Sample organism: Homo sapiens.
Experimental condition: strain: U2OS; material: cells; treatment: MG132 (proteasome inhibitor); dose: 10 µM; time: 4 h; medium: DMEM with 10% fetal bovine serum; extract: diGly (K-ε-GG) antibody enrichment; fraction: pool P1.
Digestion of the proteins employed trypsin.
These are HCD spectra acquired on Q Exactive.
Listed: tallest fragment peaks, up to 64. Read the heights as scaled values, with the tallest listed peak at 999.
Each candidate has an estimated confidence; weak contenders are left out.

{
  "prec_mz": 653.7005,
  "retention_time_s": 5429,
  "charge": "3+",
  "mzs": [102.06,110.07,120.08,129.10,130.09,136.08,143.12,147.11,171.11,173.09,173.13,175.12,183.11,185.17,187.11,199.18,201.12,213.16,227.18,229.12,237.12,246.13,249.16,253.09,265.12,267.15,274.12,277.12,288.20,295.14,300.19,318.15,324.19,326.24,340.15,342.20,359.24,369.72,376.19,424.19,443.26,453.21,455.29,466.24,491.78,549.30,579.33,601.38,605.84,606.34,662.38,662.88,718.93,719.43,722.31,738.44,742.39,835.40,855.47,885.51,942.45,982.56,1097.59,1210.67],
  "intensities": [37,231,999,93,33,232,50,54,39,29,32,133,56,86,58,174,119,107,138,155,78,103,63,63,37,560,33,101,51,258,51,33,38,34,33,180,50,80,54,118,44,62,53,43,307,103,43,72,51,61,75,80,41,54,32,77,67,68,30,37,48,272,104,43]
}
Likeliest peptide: FFEVILIDPFHK[GG]AIR [almost certain]
Modifications: a diglycine remnant of ubiquitin on K12; Elemental formula: C95H143N23O22; Intensity explained: 77%; Backbone bonds with an ion: 13 of 14; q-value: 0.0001; Source protein: Large ribosomal subunit protein eL15 (RPL15, P61313); Location: 129-143; Measured neutral mass: 1958.080 Da; Order not shown by the fragments: none
What each peak is:
120.08,imm F
267.15,a2
491.78,y7++
982.56,y7
295.14,b2
110.07,imm H
342.20,int EVI
199.18,int IL-CO
229.12,int EV
227.18,int IL
175.12,y1
201.12,int EV-CO
424.19,b3
213.16,int VI
1097.59,y8
549.30,y8++
277.12,int FE
185.17,int VI-CO
369.72,y5++
662.88,y10++ iso1
738.44,y5
662.38,y10++
601.38,y4
606.34,y9++ iso1
719.43,y11++ iso1
376.19,int FEV
455.29,int EVIL
605.84,y9++
288.20,y2
359.24,y3
443.26,y6++
1210.67,y9
718.93,y11++
324.19,int EVI-H2O
885.51,y6
102.06,imm E
326.24,int VIL